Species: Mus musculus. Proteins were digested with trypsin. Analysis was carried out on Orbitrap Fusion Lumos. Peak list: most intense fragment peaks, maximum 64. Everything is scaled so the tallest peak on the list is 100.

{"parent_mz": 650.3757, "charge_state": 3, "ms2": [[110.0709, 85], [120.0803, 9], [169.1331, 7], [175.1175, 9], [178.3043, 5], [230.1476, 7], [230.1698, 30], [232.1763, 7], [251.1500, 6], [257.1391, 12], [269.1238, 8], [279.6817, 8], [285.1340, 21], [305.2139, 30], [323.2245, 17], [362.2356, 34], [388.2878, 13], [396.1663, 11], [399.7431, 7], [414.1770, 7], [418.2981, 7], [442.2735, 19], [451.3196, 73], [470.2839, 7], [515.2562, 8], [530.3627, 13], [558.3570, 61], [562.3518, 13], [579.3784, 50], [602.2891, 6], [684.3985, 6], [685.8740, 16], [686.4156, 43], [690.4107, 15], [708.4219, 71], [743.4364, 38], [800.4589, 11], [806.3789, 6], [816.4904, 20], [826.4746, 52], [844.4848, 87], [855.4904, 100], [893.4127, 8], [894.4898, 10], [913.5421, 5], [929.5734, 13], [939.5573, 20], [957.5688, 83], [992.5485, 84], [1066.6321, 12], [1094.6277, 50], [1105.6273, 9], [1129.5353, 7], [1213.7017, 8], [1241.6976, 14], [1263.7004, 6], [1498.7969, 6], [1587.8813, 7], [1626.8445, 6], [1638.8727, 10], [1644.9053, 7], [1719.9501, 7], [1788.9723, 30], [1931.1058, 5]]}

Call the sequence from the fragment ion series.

The precursor appears at m/z 650.3757 with charge 3+; its neutral mass is 1948.105 Da.

y-ion ladder, read starting at the C-terminus, from H2O plus a proton (19.018):
y1 451.3196: +432.3018 = K(+304.21)
y2 579.3784: +128.0588 = Q
y3 708.4219: +129.0435 = E
y4 855.4904: +147.0685 = F
y5 992.5485: +137.0581 = H
y6 1105.6273: +113.0788 = L/I
y8 1263.7004: +158.0731 = a gap that may be A + S, or G + T (this step gives no order)
y(n) 1587.8813: +324.1809 = a gap of unknown composition
Delta mass, final y ion to intact peptide (MH+): 361.23 = G with the terminal +304.21

The b series goes from the N-terminus, and its starting value is a proton (1.007):
b1 362.2356: +361.2283 = G with the terminal +304.21
b3 558.3570: +196.1214 = a gap that may be P + V (this step gives no order)
b4 686.4156: +128.0586 = Q
b5 743.4364: +57.0208 = G
b6 844.4848: +101.0484 = T
b7 957.5688: +113.0840 = L/I
b8 1094.6277: +137.0589 = H
b9 1241.6976: +147.0699 = F
b11 1498.7969: +257.0993 = a gap that may be A + W, or E + Q (this step gives no order)
What remains between the final b ion and the whole peptide (MH+, less water)? 432.31 = K(+304.21)

Putting the steps together: (tmtpro)-G(196.1214 Da)QGTLHFEQK(tmtpro). This is not a full sequence. Read L as L or I.

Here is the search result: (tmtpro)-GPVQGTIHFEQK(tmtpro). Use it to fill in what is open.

Gap 196.1214 -> PV (196.121)
Whole peptide: calculated 1948.103 Da, measured 1948.105.

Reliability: very strong
Peak assignments: 855.4904 [y4]; 844.4848 [b6]; 110.0709 [immonium H]; 992.5485 [y5]; 957.5688 [b7]; 451.3196 [y1]; 708.4219 [y3]; 558.3570 [b3]; 826.4746 [b6-H2O]; 579.3784 [y2]; 1094.6277 [b8]; 686.4156 [b4]; 743.4364 [b5]; 362.2356 [b1]; 305.2139 [tag ion]; 285.1340 [int. HF]; 816.4904 [a6]; 939.5573 [b7-H2O]; 685.8740 [b10^2+]; 690.4107 [y3-H2O]; 1241.6976 [b9]; 562.3518 [y2-NH3]; 929.5734 [a7]; 530.3627 [a3]; 257.1391 [int. HF-CO]; 1066.6321 [a8]; 396.1663 [int. HFE-H2O]; 120.0803 [immonium F]; 1105.6273 [y6]; 1213.7017 [a9]; 1587.8813 [y11]; 414.1770 [int. HFE]; 1263.7004 [y8]; 251.1500 [int. IH]; 1498.7969 [b11]